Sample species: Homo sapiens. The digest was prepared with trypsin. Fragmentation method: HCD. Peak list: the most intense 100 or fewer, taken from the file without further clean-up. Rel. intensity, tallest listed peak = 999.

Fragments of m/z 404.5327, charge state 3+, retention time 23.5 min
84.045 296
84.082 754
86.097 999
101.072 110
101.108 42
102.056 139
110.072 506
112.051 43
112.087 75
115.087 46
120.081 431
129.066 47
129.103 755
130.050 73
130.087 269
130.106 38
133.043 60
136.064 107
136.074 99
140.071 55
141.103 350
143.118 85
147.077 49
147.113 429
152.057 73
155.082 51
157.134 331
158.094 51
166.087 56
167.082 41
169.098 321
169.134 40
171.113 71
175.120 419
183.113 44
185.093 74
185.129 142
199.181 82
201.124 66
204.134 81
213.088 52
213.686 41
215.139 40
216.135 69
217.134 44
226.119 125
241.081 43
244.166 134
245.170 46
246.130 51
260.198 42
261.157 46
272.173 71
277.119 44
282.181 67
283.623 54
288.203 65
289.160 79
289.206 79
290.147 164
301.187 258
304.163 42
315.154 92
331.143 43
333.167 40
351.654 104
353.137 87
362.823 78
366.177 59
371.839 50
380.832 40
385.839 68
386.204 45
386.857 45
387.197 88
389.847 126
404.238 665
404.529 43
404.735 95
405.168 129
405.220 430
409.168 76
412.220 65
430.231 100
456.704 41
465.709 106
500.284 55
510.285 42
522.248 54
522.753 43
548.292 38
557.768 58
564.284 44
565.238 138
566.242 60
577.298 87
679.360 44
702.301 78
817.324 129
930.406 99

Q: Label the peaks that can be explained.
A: 147.113 y1 +K | 261.157 y2 +N | 565.238 y5 +C(+57.02)SG | 702.301 y6 +H | 351.654 y6^2 | 817.324 y7 +D | 409.168 y7^2 | 930.406 y8 +L | 465.709 y8^2 | 522.248 y9^2 +I | 557.768 y10^2 +A | 169.098 b2 +PA | 282.181 b3 +I | 510.285 b5 +LD | 129.103 y1-H2O | 130.087 y1-NH3 | 387.197 y4-H2O | 456.704 y8-H2O^2 | 141.103 a2 | 366.177 int(LDH) | 84.082 imm(K-NH3) | 86.097 imm(L/I) | 101.108 imm(K) | 110.072 imm(H) | 133.043 imm(C(cam)) | 130.106 y1-H2O iso1 | 522.753 y9^2 iso1 | 566.242 y5 iso1

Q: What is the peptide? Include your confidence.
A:
1. PAILDHC(+57.02)SGNK - 0.99

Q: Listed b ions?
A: b2, b3 and b5.

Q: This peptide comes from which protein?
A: Actin-related protein 8 (ACTR8, Q9H981), residues 145 to 155.

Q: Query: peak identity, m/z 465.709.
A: The ion observed at m/z 465.709 is y8^2. It represents the last 8 residues (LDHCSGNK), charge 2+.